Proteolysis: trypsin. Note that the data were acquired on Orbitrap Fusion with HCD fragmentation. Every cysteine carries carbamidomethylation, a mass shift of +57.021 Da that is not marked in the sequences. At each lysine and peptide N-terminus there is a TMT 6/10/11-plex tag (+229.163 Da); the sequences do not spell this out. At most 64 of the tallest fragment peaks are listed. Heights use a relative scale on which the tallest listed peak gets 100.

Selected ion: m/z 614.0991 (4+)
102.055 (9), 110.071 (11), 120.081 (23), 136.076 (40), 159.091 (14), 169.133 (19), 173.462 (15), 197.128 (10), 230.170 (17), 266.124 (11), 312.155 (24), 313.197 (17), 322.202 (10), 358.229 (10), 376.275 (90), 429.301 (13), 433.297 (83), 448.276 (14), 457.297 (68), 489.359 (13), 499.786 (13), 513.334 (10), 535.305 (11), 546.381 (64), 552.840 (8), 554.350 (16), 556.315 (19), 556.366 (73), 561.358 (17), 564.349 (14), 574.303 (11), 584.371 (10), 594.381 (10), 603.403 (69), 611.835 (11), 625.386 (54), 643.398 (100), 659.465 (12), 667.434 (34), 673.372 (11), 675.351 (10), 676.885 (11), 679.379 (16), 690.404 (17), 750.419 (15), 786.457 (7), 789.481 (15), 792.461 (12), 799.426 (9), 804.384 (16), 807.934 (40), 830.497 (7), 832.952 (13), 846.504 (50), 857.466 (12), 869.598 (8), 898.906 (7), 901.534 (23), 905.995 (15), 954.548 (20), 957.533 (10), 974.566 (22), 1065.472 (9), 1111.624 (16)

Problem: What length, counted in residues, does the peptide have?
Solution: 19 residues in total.

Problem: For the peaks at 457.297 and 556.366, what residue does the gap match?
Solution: Gap: 99.069 | Match: valine (V) | Residue mass: 99.068

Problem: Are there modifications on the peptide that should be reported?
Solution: Nope.

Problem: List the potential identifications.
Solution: AGVVSPVDFLQHQGWGGIK [0.99]

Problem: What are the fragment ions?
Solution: Imm-H at 110.071; Imm-F at 120.081; Imm-W at 159.091; internal-PV-CO at 169.133; internal-PV at 197.128; whole tag at 230.170; internal-QH at 266.124; internal-PVD at 312.155; b2 at 358.229; y1 at 376.275; a3 at 429.301; b3 at 457.297; y2 at 489.359; y3 at 546.381; y8^2+ at 556.315; b4 at 556.366; y4 at 603.403; y9-NH3^2+ at 611.835; b5-H2O at 625.386; b5 at 643.398; y10^2+ at 676.885; y11^2+ at 750.419; y5 at 789.481; y12-NH3^2+ at 799.426; y12^2+ at 807.934; b14^2+ at 832.952; y6 at 846.504; y13^2+ at 857.466; y14^2+ at 905.995; b8 at 954.548; y7-NH3 at 957.533; y7 at 974.566; y8 at 1111.624

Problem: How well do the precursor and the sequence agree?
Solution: By calculation the m/z is 614.0981, which means an error of +1.6 ppm.